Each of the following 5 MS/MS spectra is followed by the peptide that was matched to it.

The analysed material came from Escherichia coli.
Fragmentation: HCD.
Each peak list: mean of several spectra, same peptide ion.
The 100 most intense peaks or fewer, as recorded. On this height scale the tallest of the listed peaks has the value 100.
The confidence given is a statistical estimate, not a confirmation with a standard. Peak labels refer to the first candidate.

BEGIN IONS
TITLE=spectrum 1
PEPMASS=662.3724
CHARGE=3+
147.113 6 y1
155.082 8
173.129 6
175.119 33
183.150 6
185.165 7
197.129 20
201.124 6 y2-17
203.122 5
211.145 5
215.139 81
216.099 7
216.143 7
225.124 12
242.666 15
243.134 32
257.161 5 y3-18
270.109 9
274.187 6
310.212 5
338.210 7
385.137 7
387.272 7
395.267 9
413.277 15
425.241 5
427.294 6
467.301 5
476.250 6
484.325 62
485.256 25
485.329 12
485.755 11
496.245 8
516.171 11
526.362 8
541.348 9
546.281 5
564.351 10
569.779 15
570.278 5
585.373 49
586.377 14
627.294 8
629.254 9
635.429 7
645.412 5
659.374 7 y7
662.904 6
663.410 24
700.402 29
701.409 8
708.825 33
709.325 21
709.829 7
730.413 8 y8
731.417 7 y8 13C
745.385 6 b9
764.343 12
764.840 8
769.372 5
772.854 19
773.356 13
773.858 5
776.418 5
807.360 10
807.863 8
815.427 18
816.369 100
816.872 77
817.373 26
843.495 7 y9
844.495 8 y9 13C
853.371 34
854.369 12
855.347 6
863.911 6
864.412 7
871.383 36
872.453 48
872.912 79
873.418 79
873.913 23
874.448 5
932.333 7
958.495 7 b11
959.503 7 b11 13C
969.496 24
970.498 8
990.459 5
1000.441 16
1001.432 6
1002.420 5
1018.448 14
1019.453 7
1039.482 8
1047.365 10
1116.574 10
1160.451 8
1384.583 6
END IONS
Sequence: GGVGKSSTAVNLALALAAEGAK
Conf.: 0.90
Chemical formula: C85H149N25O29 | Calculated mass: 1984.0953 Da | Species: Escherichia coli

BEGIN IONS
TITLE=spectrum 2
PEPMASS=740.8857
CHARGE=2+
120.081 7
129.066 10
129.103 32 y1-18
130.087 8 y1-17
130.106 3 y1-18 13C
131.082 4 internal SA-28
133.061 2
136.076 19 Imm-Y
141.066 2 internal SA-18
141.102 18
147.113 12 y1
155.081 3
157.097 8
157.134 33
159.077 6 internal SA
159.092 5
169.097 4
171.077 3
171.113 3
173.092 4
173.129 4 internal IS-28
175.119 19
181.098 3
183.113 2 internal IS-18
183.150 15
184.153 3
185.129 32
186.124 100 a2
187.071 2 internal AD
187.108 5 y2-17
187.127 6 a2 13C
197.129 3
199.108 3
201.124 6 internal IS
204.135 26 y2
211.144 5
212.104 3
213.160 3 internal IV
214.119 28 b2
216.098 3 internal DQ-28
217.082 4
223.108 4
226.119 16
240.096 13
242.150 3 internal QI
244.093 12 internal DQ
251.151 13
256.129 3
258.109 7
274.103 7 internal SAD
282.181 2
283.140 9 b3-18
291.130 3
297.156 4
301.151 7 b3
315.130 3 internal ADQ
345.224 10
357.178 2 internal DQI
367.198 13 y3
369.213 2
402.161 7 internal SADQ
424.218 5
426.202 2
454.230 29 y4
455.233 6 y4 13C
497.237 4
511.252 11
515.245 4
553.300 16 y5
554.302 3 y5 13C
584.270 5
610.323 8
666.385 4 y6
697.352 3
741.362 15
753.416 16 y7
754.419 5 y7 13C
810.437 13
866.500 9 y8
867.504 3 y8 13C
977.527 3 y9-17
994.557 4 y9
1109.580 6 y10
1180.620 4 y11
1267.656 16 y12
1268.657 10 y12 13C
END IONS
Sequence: (+57.02)-GVSADQISIVSYGK
Conf.: 0.99
Chemical formula: C64H105N17O23 | Calculated mass: 1479.7569 Da | Species: Escherichia coli

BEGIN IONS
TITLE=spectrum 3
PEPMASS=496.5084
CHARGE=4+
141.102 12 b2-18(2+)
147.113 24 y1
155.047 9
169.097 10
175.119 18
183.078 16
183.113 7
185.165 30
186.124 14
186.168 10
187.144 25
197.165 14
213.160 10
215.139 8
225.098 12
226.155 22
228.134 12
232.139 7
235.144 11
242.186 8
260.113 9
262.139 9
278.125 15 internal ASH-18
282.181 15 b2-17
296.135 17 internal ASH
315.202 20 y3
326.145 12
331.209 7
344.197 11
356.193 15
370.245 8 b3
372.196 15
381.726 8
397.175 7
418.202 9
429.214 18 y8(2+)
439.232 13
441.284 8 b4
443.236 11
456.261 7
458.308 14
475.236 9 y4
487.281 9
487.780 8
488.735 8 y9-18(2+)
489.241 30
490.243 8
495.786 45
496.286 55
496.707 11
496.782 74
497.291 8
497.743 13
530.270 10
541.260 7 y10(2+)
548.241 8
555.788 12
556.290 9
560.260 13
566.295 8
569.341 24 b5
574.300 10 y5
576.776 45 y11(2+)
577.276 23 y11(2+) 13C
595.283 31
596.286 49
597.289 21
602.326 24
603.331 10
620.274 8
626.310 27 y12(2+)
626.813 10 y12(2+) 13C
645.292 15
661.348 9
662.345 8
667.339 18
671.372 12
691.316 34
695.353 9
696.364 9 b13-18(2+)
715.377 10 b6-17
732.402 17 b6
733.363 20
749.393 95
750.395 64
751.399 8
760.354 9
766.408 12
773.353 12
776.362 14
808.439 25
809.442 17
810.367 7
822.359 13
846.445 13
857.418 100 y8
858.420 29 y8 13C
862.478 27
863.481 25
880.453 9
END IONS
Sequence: (+57.02)-IKAAQYVASHPGEVC(+57.02)PAK
Conf.: 0.90
Other contenders: IK(+57.02)AAQYVASHPGEVC(+57.02)PAK - 0.05
These differ only in where the modification sits.
Chemical formula: C87H139N25O26S | Calculated mass: 1982.0044 Da | Species: Escherichia coli

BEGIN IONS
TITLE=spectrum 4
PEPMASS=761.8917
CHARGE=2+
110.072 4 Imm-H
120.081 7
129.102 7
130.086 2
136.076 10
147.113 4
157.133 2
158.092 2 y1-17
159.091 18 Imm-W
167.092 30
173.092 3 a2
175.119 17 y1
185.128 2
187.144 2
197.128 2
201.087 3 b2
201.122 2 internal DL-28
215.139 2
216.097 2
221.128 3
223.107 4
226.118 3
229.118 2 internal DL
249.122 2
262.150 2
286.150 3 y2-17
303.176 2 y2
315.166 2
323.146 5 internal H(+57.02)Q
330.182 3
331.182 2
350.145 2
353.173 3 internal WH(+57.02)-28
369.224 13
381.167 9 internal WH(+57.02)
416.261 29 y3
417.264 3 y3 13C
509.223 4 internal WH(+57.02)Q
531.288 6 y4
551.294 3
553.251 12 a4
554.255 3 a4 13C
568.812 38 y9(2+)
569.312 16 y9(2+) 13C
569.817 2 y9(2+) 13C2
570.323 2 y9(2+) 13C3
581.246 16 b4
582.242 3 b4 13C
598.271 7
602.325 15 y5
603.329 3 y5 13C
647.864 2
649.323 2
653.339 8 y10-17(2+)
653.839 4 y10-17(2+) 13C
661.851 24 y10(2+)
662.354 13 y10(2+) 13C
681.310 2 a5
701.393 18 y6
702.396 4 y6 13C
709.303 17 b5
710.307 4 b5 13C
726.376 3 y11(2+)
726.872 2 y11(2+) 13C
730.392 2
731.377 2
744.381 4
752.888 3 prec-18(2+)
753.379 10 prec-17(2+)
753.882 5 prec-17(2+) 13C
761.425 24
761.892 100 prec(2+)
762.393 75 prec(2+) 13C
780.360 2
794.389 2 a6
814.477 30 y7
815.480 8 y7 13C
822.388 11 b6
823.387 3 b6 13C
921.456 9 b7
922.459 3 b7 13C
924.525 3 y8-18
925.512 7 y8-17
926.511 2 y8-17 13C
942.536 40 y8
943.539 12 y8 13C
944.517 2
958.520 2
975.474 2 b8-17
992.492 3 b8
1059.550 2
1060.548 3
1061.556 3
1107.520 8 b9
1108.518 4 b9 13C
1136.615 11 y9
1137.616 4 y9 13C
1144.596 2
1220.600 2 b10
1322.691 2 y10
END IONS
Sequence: AEWH(+57.02)QLVADLQR
Conf.: 0.99
Chemical formula: C67H103N21O20 | Calculated mass: 1521.7688 Da | Species: Escherichia coli

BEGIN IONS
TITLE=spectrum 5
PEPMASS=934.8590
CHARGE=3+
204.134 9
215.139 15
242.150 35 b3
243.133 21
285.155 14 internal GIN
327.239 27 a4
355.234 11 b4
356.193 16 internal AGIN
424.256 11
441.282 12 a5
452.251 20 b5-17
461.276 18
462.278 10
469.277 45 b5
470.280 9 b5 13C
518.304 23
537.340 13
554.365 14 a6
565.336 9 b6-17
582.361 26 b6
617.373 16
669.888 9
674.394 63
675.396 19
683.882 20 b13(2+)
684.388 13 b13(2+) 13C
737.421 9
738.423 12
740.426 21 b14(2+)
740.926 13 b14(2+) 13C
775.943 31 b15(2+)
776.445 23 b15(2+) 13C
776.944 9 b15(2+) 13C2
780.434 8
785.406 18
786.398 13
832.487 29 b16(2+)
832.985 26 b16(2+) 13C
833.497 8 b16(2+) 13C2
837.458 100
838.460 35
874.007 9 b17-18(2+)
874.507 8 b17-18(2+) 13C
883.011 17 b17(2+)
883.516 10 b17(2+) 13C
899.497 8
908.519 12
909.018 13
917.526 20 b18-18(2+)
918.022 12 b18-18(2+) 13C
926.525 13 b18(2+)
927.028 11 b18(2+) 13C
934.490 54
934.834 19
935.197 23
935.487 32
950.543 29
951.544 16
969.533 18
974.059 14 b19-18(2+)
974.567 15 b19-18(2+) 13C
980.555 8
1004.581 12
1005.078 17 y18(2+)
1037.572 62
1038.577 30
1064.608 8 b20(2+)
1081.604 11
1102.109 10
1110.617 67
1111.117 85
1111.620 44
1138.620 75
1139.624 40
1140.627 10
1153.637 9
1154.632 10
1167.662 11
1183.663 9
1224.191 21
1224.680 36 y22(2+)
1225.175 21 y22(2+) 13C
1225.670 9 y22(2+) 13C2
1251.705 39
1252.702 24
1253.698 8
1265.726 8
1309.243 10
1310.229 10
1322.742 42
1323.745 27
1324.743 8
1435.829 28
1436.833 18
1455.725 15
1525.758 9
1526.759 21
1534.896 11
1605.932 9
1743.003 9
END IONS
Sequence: IAGINIPDHKHAVIALTSIYGVGK(+58.01)TR
Conf.: 0.99
Chemical formula: C126H208N36O36 | Calculated mass: 2801.5552 Da | Species: Escherichia coli